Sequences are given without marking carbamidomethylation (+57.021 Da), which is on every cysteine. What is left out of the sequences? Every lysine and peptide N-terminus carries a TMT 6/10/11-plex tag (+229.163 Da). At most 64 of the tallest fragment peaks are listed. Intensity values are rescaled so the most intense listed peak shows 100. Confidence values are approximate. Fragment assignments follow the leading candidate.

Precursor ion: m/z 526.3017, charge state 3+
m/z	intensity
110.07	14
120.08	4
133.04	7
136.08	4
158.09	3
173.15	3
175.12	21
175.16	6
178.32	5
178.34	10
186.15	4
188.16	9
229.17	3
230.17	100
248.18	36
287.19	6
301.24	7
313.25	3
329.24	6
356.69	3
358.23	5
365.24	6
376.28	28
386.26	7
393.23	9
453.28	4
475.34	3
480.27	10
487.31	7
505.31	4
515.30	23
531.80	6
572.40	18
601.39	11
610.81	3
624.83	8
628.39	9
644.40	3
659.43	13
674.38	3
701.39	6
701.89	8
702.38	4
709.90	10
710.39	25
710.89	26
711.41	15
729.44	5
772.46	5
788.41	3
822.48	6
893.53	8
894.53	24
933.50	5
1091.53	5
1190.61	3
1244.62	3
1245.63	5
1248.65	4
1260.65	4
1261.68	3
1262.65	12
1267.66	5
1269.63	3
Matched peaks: 175.12 is y1 | 531.80 is y7++ | 1248.65 is y9 | 624.83 is y9++ | 329.24 is b1 | 386.26 is b2 | 515.30 is b3 | 628.39 is b4 | 788.41 is b5 | 701.89 is b9++ | 158.09 is y1-NH3 | 644.40 is y3-NH3 | 772.46 is y5-NH3 | 301.24 is a1 | 487.31 is a3 | 133.04 is imm. C(cam) | 230.17 is whole tag
Peptide call: VGELCAGKER
Reliability: 0.99
Close rivals: n/a
Monoisotopic mass: 1575.8809 Da
Protein match: Vinculin (VCL, P18206)
Position in protein: 309-318
Taxon: Homo sapiens
Stretches of unproven order: A6-E9

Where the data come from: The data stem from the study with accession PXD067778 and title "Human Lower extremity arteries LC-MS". Sample: Homo sapiens. The protease here was trypsin. How were the spectra acquired? On TripleTOF 5600, using HCD.